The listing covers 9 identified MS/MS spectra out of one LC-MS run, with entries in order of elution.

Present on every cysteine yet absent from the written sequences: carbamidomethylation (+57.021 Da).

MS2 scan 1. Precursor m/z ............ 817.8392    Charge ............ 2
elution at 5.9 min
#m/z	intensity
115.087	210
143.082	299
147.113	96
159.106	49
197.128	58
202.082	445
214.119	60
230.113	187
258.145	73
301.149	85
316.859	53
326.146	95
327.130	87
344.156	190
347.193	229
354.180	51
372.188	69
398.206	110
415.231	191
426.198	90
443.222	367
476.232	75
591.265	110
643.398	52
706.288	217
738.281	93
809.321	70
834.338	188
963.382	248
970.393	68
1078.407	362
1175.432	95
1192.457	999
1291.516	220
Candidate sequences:
1. AASNVNDEQDDEAEK | 99%
Peak assignments: y1+ 147.113; y3+ 347.193; y4+ 476.232; y5+ 591.265; y6+ 706.288; y7+ 834.338; y8+ 963.382; y9+ 1078.407; y10+ 1192.457; y11+ 1291.516; b2+ 143.082; b3+ 230.113; b4+ 344.156; b5+ 443.222; y2-H2O+ 258.145; y10-NH3+ 1175.432; y13-NH3++ 738.281; b4-H2O+ 326.146; b4-NH3+ 327.130; b5-NH3+ 426.198; a2+ 115.087; a5+ 415.231; p-NH3++ 809.321; SN internal 202.082; NV internal 214.119; SNV internal 301.149; ASNV internal 372.188

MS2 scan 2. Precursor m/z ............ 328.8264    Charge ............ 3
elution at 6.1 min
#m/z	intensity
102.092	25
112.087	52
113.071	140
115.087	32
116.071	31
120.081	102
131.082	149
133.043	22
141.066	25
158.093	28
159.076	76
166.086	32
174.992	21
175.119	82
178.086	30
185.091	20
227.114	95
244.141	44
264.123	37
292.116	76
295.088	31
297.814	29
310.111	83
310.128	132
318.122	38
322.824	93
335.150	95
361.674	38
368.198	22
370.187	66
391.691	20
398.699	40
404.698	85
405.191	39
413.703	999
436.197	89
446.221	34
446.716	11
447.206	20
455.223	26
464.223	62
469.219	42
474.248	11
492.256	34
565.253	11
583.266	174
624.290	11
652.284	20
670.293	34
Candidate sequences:
1. GTSRFTCR | 99%
Peak assignments: y1+ 175.119; y2+ 335.150; y3+ 436.197; y4+ 583.266; y5++ 370.187; y6++ 413.703; y7++ 464.223; b2+ 159.076; y1-NH3+ 158.093; y2-NH3+ 318.122; y4-H2O+ 565.253; y5-NH3++ 361.674; y6-H2O++ 404.698; y6-NH3++ 405.191; y7-H2O++ 455.223; b2-H2O+ 141.066; a2+ 131.082; p-H2O+++ 322.824; SR internal 244.141; TSRF internal 492.256; immonium R-NH3 112.087; immonium F 120.081; immonium C(cam) 133.043

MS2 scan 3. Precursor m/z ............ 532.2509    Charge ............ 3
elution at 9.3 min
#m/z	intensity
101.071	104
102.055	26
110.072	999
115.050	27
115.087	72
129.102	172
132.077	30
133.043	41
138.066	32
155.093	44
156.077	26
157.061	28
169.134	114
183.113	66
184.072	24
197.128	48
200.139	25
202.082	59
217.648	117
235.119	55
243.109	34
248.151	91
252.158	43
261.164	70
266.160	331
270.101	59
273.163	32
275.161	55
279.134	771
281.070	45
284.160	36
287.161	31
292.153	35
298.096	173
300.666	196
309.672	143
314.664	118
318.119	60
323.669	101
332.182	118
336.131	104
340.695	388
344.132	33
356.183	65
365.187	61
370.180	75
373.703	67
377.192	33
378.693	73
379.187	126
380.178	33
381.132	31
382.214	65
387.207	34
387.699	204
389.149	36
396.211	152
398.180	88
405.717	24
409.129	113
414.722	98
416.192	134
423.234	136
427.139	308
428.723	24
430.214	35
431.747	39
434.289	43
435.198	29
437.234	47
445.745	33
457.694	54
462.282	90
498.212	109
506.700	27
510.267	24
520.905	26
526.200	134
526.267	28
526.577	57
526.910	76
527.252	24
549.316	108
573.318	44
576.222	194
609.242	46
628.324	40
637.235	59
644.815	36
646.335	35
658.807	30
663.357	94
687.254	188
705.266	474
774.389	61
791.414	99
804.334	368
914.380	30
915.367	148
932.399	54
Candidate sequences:
1. HKPVSNQVECHPY | 99%
Peak assignments: y2+ 279.134; y3+ 416.192; y4+ 576.222; y5+ 705.266; y6+ 804.334; y7+ 932.399; b2+ 266.160; b4+ 462.282; b5+ 549.316; b5++ 275.161; b6+ 663.357; b6++ 332.182; b7+ 791.414; b7++ 396.211; b8++ 445.745; b9++ 510.267; b11++ 658.807; y3-H2O+ 398.180; y5-H2O+ 687.254; y5-H2O++ 344.132; y7-H2O+ 914.380; y7-NH3+ 915.367; y7-H2O++ 457.694; b2-H2O+ 248.151; b6-NH3+ 646.335; b6-NH3++ 323.669; b7-NH3+ 774.389; b7-H2O++ 387.207; b7-NH3++ 387.699; b8-NH3++ 437.234; a4+ 434.289; p-NH3+++ 526.577; PV-CO internal 169.134; SN-H2O internal 184.072; PV internal 197.128; SN internal 202.082; HP internal 235.119; NQ internal 243.109; CH-CO internal 270.101; PVS internal 284.160; CH internal 298.096; VEC internal 389.149; ECH-H2O internal 409.129; ECH internal 427.139; immonium Q 101.071; immonium E 102.055; immonium H 110.072; immonium C(cam) 133.043; p-NH3+++ iso1 526.910

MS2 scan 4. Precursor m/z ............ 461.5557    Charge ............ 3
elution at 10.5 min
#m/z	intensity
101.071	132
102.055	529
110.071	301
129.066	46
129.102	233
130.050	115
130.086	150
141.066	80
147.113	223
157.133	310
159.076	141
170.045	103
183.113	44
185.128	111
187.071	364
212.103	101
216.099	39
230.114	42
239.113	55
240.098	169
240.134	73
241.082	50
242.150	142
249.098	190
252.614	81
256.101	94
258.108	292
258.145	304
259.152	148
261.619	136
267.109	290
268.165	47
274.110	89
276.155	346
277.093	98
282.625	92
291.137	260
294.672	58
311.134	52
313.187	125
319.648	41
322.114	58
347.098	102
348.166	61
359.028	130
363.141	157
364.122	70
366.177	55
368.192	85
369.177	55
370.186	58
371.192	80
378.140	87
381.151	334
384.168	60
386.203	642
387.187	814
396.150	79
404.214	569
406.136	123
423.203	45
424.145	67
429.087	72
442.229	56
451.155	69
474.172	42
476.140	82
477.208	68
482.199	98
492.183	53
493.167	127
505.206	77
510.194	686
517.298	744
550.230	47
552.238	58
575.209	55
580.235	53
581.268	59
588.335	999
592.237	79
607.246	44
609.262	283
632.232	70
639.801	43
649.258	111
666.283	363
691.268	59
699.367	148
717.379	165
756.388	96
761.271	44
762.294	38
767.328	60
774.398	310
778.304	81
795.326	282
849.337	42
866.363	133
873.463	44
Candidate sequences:
1. NQ(deam)HEVGEAIQEK | 90%
2. N(deam)QHEVGEAIQEK | 10%
Peak assignments (best match): y1+ 147.113; y2+ 276.155; y3+ 404.214; y4+ 517.298; y4++ 259.152; y5+ 588.335; y5++ 294.672; y6+ 717.379; y7+ 774.398; y8+ 873.463; b3+ 381.151; b4+ 510.194; b5+ 609.262; b6+ 666.283; b7+ 795.326; b8+ 866.363; y1-H2O+ 129.102; y1-NH3+ 130.086; y2-H2O+ 258.145; y3-H2O+ 386.203; y3-NH3+ 387.187; y6-H2O+ 699.367; y7-H2O+ 756.388; b3-H2O+ 363.141; b3-NH3+ 364.122; b4-H2O+ 492.183; b4-NH3+ 493.167; b5-NH3+ 592.237; b6-NH3+ 649.258; b7-NH3+ 778.304; b8-NH3+ 849.337; a2+ 216.099; a4+ 482.199; a5+ 581.268; a7+ 767.328; AI-CO internal 157.133; GE-CO internal 159.076; AI internal 185.128; GE internal 187.071; QE-CO internal 230.114; Q(deam)H-CO internal 239.113; QE-H2O internal 240.098; IQ internal 242.150; QE internal 258.108; Q(deam)H internal 267.109; AIQ internal 313.187; HEV-H2O internal 348.166; HEV internal 366.177; IQE internal 371.192; Q(deam)HE-H2O internal 378.140; Q(deam)HE internal 396.150; EAIQ internal 442.229; immonium Q 101.071; immonium E 102.055; immonium H 110.071

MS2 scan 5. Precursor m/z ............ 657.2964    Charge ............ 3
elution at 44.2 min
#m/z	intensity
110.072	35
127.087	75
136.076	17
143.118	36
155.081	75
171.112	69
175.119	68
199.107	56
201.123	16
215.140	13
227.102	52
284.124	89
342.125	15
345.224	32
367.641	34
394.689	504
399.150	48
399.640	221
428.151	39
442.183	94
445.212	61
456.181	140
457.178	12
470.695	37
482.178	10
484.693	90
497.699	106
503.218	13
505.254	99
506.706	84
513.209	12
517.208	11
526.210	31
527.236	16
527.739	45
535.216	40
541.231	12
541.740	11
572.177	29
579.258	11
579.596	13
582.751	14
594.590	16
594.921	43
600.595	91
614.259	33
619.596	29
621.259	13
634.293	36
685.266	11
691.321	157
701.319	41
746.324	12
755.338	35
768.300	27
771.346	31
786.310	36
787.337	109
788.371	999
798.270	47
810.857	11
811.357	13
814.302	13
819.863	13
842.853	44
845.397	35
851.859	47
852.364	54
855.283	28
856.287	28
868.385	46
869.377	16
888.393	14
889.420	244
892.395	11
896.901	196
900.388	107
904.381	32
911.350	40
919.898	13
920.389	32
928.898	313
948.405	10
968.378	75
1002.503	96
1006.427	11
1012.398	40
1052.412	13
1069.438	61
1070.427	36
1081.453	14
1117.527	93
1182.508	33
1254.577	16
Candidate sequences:
1. IGPEGDM(ox)HDITPGECAVR | 99%
Peak assignments: y1+ 175.119; y3+ 345.224; y4+ 505.254; y5+ 634.293; y6+ 691.321; y7+ 788.371; y7++ 394.689; y8+ 889.420; y8++ 445.212; y9+ 1002.503; y10+ 1117.527; y11+ 1254.577; y12++ 701.319; y14++ 787.337; y15++ 851.859; y16++ 900.388; y16+++ 600.595; y17++ 928.898; y17+++ 619.596; b2+ 171.112; b9+ 968.378; b9++ 484.693; b10+ 1081.453; b10++ 541.231; b11+ 1182.508; y7-NH3+ 771.346; y14-CH4SO++ 755.338; y15-CH4SO++ 819.863; y15-H2O++ 842.853; y16-CH4SO++ 868.385; y17-CH4SO++ 896.901; y17-H2O++ 919.898; y17-NH3++ 920.389; b9-CH4SO+ 904.381; b11-H2O++ 582.751; a2+ 143.118; GP-CO internal 127.087; GP internal 155.081; TP internal 199.107; IT internal 215.140; PE internal 227.102; GPE internal 284.124; PEGD internal 399.150; M(ox)HDI internal 513.209; PGECAV internal 614.259; immonium H 110.072; y15++ iso1 852.364

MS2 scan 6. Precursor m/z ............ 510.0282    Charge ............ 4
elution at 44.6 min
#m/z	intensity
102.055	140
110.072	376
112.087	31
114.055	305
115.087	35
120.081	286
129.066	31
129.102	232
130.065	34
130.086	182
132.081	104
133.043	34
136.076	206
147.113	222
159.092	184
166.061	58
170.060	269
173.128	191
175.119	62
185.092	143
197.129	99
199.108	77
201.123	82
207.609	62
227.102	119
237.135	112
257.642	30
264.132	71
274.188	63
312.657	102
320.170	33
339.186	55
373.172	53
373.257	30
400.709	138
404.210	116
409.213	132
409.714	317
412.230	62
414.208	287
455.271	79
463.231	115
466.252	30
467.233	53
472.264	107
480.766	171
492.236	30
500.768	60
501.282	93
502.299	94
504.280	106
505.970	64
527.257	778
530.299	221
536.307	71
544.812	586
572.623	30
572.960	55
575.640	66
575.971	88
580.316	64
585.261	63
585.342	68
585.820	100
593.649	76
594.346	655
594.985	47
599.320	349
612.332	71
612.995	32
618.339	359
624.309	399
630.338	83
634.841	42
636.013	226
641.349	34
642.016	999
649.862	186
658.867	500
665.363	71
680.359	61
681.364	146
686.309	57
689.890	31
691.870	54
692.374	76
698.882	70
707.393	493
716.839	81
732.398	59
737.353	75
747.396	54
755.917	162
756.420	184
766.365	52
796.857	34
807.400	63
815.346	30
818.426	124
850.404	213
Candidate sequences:
1. (ac)-AAARDPPEVSLREATQRK | 99%
Peak assignments: y1+ 147.113; y6+ 732.398; y9++ 544.812; y10++ 594.346; y11++ 658.867; y12++ 707.393; y13++ 755.917; y13+++ 504.280; y16+++ 618.339; y17+++ 642.016; b1+ 114.055; b2+ 185.092; b4+ 412.230; b5+ 527.257; b5++ 264.132; b6+ 624.309; b6++ 312.657; b8+ 850.404; y1-H2O+ 129.102; y1-NH3+ 130.086; y5-H2O+ 585.342; y11-H2O++ 649.862; y12-NH3++ 698.882; SL-CO internal 173.128; PE-CO internal 199.108; SL internal 201.123; PE internal 227.102; AARD internal 414.208; immonium E 102.055; immonium R-NH3 112.087; y13++ iso1 756.420

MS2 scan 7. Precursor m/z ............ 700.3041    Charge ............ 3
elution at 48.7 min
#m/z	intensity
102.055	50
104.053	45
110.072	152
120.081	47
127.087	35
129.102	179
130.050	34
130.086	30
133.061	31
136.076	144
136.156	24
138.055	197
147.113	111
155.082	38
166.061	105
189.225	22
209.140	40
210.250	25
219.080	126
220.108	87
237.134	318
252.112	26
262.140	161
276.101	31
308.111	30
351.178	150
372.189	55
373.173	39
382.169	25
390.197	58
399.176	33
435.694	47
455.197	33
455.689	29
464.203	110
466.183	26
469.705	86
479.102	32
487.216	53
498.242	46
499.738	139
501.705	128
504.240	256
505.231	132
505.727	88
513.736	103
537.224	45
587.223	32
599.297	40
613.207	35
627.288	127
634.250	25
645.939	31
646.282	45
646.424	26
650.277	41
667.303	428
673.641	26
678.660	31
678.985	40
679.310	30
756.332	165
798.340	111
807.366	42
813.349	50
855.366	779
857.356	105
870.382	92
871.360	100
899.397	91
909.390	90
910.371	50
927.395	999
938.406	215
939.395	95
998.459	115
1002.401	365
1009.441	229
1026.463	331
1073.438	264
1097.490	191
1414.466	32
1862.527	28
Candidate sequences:
1. VHNFEEGGGVAM(ox)GMYNQDK | 99%
Peak assignments: y1+ 147.113; y2+ 262.140; y3+ 390.197; y4+ 504.240; y5+ 667.303; y6+ 798.340; y7+ 855.366; y8+ 1002.401; y8++ 501.705; y9+ 1073.438; y9++ 537.224; b2+ 237.134; b3+ 351.178; b4+ 498.242; b5+ 627.288; b6+ 756.332; b7+ 813.349; b8+ 870.382; b8++ 435.694; b9+ 927.395; b9++ 464.203; b10+ 1026.463; b10++ 513.736; b11+ 1097.490; y1-H2O+ 129.102; y1-NH3+ 130.086; y3-H2O+ 372.189; y3-NH3+ 373.173; y4-NH3+ 487.216; y5-NH3+ 650.277; y8-CH4SO+ 938.406; y8-CH4SO++ 469.705; b9-H2O+ 909.390; b9-NH3+ 910.371; b9-H2O++ 455.197; b9-NH3++ 455.689; b10-NH3+ 1009.441; a2+ 209.140; a5+ 599.297; a9+ 899.397; AM(ox) internal 219.080; AM(ox)G internal 276.101; HNF internal 399.176; immonium E 102.055; immonium M 104.053; immonium H 110.072; immonium F 120.081; immonium Y 136.076

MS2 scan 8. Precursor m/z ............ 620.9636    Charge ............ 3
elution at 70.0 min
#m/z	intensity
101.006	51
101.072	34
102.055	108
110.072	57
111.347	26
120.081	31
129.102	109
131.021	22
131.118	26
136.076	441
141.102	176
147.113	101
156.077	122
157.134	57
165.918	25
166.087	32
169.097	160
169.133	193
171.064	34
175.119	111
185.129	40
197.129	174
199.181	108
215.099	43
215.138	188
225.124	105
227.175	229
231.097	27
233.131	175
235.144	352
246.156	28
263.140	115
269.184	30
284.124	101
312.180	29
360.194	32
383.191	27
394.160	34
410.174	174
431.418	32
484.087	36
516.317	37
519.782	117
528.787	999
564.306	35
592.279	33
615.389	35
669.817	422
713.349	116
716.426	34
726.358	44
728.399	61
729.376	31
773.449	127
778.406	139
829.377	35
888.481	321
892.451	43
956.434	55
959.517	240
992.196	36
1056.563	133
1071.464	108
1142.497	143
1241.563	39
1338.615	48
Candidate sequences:
1. YVM(ox)LPVADQDQCIRH | 99%
Peak assignments: y1+ 156.077; y2+ 312.180; y5+ 713.349; y7+ 956.434; y8+ 1071.464; y9+ 1142.497; y10+ 1241.563; y11+ 1338.615; y11++ 669.817; y12++ 726.358; b2+ 263.140; b3+ 410.174; a2+ 235.144; VM(ox)L internal 360.194; PVAD internal 383.191; immonium Q 101.072; immonium H 110.072; immonium Y 136.076

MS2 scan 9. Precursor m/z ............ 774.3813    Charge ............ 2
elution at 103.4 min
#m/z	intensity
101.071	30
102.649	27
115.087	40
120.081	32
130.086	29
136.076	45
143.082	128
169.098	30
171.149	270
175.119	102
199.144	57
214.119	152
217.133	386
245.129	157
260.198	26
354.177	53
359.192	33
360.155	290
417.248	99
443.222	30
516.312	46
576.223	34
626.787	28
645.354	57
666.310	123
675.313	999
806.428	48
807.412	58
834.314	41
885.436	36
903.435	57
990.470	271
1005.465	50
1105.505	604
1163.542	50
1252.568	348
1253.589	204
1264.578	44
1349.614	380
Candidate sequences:
1. VVPFDSEEEVIER | 99%
Peak assignments: y1+ 175.119; y3+ 417.248; y4+ 516.312; y5+ 645.354; y7+ 903.435; y8+ 990.470; y9+ 1105.505; y10+ 1252.568; y10++ 626.787; y11+ 1349.614; y11++ 675.313; b2+ 199.144; y7-H2O+ 885.436; y7-H2O++ 443.222; y11-H2O++ 666.310; a2+ 171.149; PF-CO internal 217.133; PF internal 245.129; PFD internal 360.155; immonium F 120.081

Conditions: Sample species: Homo sapiens. Experimental condition: method: Q Exactive, LC-MS/MS. Fragmentation was carried out by HCD.